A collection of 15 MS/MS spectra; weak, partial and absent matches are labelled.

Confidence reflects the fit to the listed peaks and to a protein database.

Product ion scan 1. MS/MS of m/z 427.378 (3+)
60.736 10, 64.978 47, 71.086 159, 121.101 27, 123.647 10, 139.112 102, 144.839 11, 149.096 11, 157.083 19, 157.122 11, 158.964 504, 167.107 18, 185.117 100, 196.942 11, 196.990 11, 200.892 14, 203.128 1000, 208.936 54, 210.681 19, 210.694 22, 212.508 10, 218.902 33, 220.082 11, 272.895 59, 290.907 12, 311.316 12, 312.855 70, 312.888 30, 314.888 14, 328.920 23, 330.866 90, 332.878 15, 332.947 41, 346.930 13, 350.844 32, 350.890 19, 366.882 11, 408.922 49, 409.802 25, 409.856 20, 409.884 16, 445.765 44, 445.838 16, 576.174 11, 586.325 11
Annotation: no assignments
What it could be: no reliable match
Precursor neutral mass: 1279.112 Da

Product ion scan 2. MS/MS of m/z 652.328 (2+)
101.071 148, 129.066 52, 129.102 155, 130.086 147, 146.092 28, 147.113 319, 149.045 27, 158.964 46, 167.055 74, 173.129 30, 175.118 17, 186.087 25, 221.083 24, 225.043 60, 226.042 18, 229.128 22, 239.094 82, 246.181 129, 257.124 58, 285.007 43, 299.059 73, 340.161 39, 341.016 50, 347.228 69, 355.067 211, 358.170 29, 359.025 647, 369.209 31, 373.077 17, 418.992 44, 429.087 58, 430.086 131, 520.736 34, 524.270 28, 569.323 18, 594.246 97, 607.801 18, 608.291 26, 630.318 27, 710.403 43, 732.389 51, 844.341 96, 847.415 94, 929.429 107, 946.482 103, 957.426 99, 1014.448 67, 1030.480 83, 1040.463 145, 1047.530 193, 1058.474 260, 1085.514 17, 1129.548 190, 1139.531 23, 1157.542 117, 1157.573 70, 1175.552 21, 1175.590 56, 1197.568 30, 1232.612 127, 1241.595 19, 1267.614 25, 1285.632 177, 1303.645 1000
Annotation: no assignments
What it could be: unknown
Precursor neutral mass: 1302.641 Da

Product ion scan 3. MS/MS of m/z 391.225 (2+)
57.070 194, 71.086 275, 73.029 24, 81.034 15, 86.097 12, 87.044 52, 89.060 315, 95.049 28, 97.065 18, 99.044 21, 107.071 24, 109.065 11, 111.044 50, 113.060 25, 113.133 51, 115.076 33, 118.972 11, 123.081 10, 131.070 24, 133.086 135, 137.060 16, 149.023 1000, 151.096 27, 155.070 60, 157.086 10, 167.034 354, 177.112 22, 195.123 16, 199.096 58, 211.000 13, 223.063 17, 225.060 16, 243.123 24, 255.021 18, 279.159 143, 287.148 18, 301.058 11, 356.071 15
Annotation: no assignments
What it could be: no confident match
Precursor neutral mass: 780.435 Da

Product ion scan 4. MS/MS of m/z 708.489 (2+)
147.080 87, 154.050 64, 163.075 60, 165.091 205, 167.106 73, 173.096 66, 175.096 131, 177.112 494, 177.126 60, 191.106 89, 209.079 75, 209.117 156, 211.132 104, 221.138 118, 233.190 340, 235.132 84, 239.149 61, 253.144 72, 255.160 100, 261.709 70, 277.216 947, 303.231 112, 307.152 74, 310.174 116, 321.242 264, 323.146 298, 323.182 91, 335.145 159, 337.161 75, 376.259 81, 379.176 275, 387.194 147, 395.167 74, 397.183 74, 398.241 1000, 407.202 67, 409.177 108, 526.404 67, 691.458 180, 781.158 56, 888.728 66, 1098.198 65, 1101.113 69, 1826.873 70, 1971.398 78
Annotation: no assignments
What it could be: unidentified
Precursor neutral mass: 1414.963 Da

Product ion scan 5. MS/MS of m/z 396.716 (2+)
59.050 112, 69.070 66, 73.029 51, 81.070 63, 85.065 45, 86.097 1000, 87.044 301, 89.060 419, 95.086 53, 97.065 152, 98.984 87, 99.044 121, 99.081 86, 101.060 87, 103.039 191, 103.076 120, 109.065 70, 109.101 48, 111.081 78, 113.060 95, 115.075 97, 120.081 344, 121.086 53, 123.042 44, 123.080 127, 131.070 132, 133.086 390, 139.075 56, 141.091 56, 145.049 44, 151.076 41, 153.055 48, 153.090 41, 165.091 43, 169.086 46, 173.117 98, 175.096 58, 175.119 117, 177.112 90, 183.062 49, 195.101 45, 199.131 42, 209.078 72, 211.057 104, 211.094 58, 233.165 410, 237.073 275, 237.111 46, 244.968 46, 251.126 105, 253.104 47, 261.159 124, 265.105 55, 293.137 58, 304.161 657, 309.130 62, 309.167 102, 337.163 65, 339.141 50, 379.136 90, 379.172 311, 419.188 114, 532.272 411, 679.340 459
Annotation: no assignments
What it could be: none found
Precursor neutral mass: 791.417 Da

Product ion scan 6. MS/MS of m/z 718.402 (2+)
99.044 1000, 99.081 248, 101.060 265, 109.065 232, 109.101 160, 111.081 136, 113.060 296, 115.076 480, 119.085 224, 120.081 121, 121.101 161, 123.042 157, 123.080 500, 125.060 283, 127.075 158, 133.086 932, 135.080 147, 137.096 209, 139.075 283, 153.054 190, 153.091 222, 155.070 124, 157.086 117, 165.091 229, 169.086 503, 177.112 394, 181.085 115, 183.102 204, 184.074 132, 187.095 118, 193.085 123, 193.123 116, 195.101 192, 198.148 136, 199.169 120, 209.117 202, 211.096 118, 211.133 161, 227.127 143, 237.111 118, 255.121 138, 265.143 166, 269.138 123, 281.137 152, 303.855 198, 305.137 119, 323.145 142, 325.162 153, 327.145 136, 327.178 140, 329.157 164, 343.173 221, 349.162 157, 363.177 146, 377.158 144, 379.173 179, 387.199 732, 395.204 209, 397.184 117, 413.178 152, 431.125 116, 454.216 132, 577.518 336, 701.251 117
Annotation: no assignments
What it could be: unidentified
Precursor neutral mass: 1434.789 Da

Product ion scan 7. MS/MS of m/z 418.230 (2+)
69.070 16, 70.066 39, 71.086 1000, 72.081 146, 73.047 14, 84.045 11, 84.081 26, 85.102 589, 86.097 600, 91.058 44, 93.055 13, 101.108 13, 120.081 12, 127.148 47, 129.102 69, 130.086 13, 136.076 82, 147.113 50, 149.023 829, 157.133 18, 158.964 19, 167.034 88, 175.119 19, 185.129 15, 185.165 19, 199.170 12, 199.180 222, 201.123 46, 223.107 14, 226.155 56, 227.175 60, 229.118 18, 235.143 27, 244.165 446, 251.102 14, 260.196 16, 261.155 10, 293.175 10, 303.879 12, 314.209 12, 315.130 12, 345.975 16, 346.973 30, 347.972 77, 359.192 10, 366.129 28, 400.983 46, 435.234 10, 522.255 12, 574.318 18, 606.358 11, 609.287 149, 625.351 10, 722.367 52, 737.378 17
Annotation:
147.113	y1
244.165	y2
359.192	y3
522.255	y4
609.287	y5
722.367	y6
227.175	b2
314.209	b3
129.102	y1-H2O
130.086	y1-NH3
226.155	y2-H2O
199.180	a2
366.129	int. SYD
70.066	imm P
84.081	imm K-NH3
86.097	imm L/I
101.108	imm K
136.076	imm Y
What it could be:
* LLSYDPK, probability 95%
Modifications: none
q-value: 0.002
Precursor neutral mass: 834.445 Da

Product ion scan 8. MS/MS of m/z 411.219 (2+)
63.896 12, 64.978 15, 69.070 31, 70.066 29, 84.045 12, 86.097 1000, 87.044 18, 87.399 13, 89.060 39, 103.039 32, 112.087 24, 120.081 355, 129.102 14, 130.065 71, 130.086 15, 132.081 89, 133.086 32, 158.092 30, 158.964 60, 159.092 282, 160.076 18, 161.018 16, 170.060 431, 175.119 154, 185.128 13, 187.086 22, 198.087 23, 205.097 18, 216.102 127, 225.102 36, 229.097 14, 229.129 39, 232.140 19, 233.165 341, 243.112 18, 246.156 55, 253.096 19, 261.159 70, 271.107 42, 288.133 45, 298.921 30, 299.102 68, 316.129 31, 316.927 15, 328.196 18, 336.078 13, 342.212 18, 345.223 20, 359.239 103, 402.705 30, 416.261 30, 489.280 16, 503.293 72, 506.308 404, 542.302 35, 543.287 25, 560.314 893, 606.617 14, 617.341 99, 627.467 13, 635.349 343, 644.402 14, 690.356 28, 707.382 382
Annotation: no assignments
What it could be: none found
Precursor neutral mass: 820.423 Da

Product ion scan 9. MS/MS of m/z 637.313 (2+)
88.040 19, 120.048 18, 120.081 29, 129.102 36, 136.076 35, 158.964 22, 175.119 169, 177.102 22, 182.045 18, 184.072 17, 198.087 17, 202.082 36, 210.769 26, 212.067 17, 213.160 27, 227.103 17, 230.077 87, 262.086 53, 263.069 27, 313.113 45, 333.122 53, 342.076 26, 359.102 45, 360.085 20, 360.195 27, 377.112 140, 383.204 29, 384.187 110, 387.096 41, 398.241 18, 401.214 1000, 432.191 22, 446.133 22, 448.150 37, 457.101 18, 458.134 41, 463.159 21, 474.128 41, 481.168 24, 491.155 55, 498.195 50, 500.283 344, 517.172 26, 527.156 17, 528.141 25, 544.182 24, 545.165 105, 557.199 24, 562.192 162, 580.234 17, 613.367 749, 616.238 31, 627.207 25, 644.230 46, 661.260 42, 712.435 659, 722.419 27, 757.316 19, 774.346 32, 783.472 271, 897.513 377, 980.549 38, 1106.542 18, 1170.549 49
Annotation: no assignments
What it could be: unidentified
Precursor neutral mass: 1272.611 Da

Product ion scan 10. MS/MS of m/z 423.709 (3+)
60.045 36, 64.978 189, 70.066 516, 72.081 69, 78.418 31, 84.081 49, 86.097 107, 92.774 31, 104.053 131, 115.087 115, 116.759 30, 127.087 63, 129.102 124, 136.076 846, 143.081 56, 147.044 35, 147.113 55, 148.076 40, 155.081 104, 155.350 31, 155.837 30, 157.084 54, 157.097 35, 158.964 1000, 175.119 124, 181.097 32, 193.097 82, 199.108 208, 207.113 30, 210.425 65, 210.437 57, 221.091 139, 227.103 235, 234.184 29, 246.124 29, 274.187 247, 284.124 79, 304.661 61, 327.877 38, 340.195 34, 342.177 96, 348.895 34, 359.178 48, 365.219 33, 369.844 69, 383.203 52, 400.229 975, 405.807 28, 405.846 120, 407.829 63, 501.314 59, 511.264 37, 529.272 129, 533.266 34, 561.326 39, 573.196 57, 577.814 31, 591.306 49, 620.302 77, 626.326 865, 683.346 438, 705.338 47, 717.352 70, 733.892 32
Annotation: no assignments
What it could be: no reliable match
Precursor neutral mass: 1268.105 Da

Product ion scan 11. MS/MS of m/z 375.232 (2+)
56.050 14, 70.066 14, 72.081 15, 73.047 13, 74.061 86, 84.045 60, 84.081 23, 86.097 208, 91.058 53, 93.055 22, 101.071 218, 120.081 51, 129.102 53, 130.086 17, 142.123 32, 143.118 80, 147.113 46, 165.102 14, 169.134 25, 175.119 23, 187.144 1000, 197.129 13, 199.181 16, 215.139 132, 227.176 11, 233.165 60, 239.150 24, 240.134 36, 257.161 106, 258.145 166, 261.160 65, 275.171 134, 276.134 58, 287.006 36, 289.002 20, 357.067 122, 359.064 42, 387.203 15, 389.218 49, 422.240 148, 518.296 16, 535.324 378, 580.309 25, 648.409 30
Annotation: no assignments
What it could be: not identified
Precursor neutral mass: 748.449 Da

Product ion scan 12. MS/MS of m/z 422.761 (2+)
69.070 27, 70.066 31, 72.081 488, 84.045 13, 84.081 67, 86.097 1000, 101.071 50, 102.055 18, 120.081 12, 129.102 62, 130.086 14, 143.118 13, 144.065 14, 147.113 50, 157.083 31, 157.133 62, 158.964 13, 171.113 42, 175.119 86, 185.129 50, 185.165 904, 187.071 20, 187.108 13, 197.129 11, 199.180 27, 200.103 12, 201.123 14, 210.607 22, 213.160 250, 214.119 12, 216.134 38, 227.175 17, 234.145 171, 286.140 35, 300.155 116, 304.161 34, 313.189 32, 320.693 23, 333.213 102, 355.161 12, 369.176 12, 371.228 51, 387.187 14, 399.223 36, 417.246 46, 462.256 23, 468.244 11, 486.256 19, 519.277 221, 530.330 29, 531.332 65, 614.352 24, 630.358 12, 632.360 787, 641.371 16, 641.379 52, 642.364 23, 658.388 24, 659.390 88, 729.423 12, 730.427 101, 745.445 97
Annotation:
147.113	y1
234.145	y2
333.213	y3
462.256	y4
519.277	y5
632.360	y6
745.445	y7
213.160	b2
129.102	y1-H2O
130.086	y1-NH3
216.134	y2-H2O
614.352	y6-H2O
185.165	a2
143.118	int. LG-CO
171.113	int. LG
187.071	int. GE
187.108	int. VS
199.180	int. IL-CO
227.175	int. IL
286.140	int. GEV
300.155	int. LGE
399.223	int. LGEV
72.081	imm V
84.045	imm E-H2O
84.081	imm K-NH3
86.097	imm L/I
102.055	imm E
What it could be:
* VILGEVSK, probability 99%
Modifications: none
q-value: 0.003
Precursor neutral mass: 843.507 Da

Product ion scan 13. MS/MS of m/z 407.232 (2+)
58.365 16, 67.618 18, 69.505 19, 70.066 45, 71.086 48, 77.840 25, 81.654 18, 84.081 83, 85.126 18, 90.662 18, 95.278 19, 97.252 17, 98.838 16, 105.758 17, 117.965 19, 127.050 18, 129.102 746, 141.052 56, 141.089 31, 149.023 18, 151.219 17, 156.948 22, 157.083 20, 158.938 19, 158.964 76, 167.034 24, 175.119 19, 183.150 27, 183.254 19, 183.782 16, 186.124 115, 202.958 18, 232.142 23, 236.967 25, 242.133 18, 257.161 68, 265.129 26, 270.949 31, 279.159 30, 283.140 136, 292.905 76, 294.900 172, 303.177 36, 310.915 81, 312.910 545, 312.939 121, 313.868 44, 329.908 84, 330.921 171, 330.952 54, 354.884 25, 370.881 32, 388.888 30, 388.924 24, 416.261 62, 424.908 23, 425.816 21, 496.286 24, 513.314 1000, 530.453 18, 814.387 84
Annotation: no assignments
What it could be: no peptide assigned
Precursor neutral mass: 812.449 Da

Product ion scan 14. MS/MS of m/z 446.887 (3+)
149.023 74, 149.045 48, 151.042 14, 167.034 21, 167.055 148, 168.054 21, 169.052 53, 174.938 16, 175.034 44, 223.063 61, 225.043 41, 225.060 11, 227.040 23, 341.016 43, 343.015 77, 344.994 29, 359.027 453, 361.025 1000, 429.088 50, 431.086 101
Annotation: no assignments
What it could be: no reliable match
Precursor neutral mass: 1337.639 Da

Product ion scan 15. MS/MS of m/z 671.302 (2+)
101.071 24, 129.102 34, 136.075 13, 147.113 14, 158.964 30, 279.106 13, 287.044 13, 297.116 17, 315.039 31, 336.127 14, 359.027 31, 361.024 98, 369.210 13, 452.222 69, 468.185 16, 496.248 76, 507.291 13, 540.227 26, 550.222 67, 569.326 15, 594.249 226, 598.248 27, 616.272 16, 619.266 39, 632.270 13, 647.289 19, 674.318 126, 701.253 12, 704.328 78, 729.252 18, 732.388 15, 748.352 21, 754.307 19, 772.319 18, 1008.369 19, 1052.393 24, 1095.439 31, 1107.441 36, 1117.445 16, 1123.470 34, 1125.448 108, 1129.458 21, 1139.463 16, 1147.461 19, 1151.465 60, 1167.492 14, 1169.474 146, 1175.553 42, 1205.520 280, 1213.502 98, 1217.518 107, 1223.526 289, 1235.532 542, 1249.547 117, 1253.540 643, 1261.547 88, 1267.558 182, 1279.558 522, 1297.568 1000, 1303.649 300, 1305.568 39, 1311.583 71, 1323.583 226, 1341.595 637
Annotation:
1213.502	y9
1167.492	b9
598.248	y9-H2O²⁺
1341.595	precursor
136.075	imm Y
What it could be:
* KLDMEYEEER, probability 25%
Precursor neutral mass: 1340.589 Da

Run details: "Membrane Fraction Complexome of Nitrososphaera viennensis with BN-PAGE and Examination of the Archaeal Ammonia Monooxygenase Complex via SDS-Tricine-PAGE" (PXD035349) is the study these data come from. The sample comes from Nitrososphaera viennensis EN76. Proteins were cut into peptides with trypsin. Run on Q Exactive HF. These are deconvoluted peaks, so an ion of higher charge, the precursor included, can appear at its 1+ m/z.